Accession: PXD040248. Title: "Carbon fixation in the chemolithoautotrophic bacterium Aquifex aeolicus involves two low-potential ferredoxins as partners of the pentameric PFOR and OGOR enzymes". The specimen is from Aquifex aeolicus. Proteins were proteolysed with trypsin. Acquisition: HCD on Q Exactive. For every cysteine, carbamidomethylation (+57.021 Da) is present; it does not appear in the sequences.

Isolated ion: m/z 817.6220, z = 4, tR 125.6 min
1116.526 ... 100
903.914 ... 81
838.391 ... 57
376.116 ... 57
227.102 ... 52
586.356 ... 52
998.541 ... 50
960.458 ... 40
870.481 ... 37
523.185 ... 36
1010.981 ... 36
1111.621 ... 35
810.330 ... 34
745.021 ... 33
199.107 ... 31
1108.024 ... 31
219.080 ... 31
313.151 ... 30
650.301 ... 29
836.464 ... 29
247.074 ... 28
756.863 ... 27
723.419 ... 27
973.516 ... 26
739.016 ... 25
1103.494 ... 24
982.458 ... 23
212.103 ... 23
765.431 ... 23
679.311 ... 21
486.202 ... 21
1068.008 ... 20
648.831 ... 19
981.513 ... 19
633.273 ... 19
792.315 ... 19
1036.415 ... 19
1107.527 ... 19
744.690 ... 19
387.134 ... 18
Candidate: QCTLFCPEPNTLMYTDEGHHAYVNTLR - 99%
Elemental formula: C141H211N39O45S3 | Calculated mass: 3266.4583 Da | Matched intensity: 65% | Bond coverage: 13 of 26 | Protein's organism: Aquifex aeolicus | Neutral mass: 3266.459 Da | Stretches of unproven order: Q1-F5, P7-E8, T15-D16, E17-H19, Y22-R27
Peak identities:
199.107,internal PE-CO
212.103,internal PN
227.102,internal PE
313.151,internal PNT
387.134,internal CPE
486.202,b4-NH3
633.273,b5-NH3
648.831,y11(2+)
650.301,b5
744.690,y19(3+)
745.021,y19(3+) iso1
756.863,y13(2+)
765.431,y6
792.315,b6-H2O
810.330,b6
836.464,y7
838.391,y14(2+)
903.914,y15(2+)
960.458,y16(2+)
973.516,y8
1010.981,y17(2+)
1036.415,b8
1068.008,y18(2+)
1107.527,y19-H2O(2+)
1108.024,y19-NH3(2+)
1116.526,y19(2+)